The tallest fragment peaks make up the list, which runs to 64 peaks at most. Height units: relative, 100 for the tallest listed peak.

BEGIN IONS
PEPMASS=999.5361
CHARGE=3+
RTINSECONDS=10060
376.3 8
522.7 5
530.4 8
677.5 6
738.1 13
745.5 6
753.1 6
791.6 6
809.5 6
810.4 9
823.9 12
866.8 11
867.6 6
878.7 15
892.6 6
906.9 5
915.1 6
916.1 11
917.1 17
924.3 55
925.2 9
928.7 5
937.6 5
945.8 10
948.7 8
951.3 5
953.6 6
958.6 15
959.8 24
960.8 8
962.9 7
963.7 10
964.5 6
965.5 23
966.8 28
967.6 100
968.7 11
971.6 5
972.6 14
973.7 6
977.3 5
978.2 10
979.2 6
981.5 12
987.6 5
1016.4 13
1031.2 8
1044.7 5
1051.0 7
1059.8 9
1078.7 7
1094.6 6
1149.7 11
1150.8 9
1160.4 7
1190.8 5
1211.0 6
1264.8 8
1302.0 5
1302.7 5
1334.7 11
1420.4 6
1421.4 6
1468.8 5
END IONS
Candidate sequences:
* (+229.16)-VLFRPSDATN(+0.98)SSNLDALSSNTSLK(+229.16) [tentative]
* (+229.16)-VLFRPSDATNSSN(+0.98)LDALSSNTSLK(+229.16) [tentative]
Localization is not certain.
Source protein: ER membrane protein complex subunit 5 (Mmgt1, Q8K273)
Organism: Mus musculus
Measured neutral mass: 2995.586 Da
Peak labels for the leading candidate:
376.3 y1
677.5 y4
791.6 y5
878.7 y6
965.5 y7
1078.7 y8
1149.7 y9
1264.8 y10
977.3 y17++
1334.7 y23++
745.5 b4
1044.7 b7
810.4 b13++
924.3 b15++
948.7 y7-NH3
1150.8 y9 13C

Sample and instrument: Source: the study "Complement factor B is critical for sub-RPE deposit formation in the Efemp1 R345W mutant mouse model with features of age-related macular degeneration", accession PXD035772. This one is from Mus musculus. Enzyme: trypsin. Precursors were fragmented using CID; instrument: Orbitrap Fusion Lumos. The fragment scans are low resolution (about ±0.5 m/z).